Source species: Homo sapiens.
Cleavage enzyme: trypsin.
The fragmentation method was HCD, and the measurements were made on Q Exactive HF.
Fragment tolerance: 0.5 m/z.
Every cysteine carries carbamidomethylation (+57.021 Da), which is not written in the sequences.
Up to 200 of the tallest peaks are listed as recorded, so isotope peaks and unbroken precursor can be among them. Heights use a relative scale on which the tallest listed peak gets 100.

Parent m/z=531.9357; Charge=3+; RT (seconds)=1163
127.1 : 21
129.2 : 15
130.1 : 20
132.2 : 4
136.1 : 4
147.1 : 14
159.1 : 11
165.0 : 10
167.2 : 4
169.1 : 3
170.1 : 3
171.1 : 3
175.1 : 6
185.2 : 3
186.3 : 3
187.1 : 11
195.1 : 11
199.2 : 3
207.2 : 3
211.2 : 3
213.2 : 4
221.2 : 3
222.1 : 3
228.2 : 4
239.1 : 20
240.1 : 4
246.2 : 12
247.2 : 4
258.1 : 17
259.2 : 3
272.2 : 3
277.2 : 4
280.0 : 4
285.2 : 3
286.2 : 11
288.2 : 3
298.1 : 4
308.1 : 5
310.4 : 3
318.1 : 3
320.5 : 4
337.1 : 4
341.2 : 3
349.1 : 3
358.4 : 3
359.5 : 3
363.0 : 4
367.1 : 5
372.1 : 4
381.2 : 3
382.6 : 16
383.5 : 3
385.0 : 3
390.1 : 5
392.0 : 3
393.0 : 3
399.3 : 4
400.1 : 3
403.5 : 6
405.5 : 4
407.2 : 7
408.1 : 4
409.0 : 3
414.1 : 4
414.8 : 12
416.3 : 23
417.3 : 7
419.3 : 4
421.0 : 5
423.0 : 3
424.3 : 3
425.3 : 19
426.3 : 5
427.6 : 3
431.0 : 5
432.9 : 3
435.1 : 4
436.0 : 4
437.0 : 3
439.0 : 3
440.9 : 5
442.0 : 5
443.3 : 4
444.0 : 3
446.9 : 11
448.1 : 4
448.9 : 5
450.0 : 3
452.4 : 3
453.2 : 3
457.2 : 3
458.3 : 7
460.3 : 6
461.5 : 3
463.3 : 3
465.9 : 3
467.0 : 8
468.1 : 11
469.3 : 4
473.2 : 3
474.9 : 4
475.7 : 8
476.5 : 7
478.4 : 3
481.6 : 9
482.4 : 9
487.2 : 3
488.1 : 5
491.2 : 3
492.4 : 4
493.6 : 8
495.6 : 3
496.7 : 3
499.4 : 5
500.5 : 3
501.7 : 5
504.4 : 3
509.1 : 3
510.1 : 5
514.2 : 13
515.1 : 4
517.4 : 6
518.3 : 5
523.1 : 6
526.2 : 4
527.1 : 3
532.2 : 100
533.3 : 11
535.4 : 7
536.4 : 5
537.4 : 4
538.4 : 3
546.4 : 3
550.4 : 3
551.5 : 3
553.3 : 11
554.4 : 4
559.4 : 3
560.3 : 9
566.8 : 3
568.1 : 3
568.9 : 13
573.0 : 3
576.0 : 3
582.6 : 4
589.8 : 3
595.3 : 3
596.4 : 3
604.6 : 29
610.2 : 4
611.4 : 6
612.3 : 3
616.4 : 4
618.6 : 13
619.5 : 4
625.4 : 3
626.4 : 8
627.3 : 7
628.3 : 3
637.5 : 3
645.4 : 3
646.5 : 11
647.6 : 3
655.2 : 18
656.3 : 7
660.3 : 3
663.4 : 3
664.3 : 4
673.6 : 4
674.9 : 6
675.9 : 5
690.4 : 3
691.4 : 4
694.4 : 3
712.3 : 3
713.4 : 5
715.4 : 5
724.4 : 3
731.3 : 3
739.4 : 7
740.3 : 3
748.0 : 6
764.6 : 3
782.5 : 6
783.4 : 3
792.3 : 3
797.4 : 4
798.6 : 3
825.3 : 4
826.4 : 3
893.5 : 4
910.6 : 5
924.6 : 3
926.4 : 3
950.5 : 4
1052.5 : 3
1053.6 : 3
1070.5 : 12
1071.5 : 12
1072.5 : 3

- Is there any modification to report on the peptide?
  No reportable modification.

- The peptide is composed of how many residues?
  13 residues.

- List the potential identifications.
  VWTHCQTQHGIVK (0.99)

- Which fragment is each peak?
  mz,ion
129.2,y1-18
147.1,y1
159.1,imm. W
246.2,y2
258.1,a2
286.2,b2
392.0,y7^2
416.3,y4
417.3,y4 isotope
457.2,b7^2
553.3,y5
554.4,y5 isotope
589.8,b9^2
604.6,y10^2
618.6,b10^2
655.2,y11^2
748.0,y12^2
782.5,y7
783.4,y7 isotope
1070.5,y9

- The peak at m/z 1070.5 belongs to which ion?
  m/z 1070.5, ion y9, the last 9 residues (CQTQHGIVK), charge 1+.

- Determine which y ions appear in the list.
  y1, y2, y4, y5, y7, y9, y10, y11 and y12.